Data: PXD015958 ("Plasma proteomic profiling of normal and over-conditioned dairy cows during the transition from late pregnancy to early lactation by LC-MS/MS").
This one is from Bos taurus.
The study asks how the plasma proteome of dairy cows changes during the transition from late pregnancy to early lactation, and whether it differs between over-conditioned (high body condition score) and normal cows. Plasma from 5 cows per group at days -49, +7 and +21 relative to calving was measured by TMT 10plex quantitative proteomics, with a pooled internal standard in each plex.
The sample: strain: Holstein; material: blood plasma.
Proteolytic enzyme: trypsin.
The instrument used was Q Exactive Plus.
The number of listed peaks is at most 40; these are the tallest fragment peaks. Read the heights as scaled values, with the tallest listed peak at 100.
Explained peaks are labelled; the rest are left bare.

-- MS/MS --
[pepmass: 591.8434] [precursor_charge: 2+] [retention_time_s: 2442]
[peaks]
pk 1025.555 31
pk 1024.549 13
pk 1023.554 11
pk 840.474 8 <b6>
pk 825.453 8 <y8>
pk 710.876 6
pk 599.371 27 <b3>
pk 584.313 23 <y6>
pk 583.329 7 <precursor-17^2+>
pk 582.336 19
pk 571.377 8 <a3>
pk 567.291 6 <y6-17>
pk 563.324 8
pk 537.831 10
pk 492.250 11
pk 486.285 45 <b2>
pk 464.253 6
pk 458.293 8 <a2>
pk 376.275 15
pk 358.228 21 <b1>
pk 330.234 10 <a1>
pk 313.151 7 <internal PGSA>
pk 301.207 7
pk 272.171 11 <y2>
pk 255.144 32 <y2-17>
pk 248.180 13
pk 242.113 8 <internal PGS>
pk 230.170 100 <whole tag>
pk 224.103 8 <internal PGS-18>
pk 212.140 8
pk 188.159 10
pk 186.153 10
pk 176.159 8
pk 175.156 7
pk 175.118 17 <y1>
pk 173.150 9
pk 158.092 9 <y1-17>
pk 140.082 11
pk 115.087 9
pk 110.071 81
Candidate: [TMT6plex]-QQIPGSAPR
Confidence in the match: 0.99
PTMs: a TMT 6/10/11-plex tag on the N-terminus
Formula: C48[13C]4H88N15[15N]O15
Calculated mass: 1181.6720 Da
Error: +0.2 ppm
Bond coverage: 6 of 8
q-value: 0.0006
Observed mass: 1181.672 Da
Peptide ends: one end was not made by the enzyme
Residues the ladder does not order: P4-S6